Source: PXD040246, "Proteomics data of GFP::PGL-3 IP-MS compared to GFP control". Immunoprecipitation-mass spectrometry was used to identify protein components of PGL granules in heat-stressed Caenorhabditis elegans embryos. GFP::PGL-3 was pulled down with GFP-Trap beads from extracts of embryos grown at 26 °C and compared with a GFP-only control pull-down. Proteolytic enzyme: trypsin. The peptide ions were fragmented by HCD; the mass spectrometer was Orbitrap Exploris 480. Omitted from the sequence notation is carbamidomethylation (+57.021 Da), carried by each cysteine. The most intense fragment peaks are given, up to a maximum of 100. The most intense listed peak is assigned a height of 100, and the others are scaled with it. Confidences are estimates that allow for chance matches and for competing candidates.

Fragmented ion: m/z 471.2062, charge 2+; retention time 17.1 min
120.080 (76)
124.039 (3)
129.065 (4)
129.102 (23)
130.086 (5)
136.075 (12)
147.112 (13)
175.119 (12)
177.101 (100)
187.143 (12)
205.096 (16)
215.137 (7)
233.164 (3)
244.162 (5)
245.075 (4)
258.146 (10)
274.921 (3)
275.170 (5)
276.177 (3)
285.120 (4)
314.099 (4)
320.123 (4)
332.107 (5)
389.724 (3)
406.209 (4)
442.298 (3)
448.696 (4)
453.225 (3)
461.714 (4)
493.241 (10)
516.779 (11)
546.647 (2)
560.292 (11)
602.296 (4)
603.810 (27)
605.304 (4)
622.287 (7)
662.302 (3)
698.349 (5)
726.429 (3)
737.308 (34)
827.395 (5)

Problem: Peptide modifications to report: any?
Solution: None.

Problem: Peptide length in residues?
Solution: Peptide length = 8 residues.

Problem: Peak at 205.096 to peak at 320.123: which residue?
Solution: Here the gap is 115.027, a match for aspartate (D) with its residue mass of 115.027.

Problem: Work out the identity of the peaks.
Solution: 147.11 = y(1) +K, 275.17 = y(2) +Q, 406.21 = y(3) +M, 493.24 = y(4) +S, 622.29 = y(5) +E, 737.31 = y(6) +D, 205.10 = b(2) +GF, 320.12 = b(3) +D, 129.10 = y(1)-H2O, 130.09 = y(1)-NH3, 258.15 = y(2)-NH3, 177.10 = a(2), 245.08 = int DE, 314.10 = int DES-H2O, 332.11 = int DES, 120.08 = F immonium

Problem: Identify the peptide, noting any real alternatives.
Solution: GFDESMQK
Certainty: 0.99

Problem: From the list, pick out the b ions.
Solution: b2 and b3.

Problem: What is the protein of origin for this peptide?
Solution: DNA topoisomerase 1 (top-1, O17966), residues 688 to 695.

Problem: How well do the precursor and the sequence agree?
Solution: The calculated m/z equals 471.2053; accordingly, the error equals +1.9 ppm.

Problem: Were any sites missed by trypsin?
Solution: None were missed.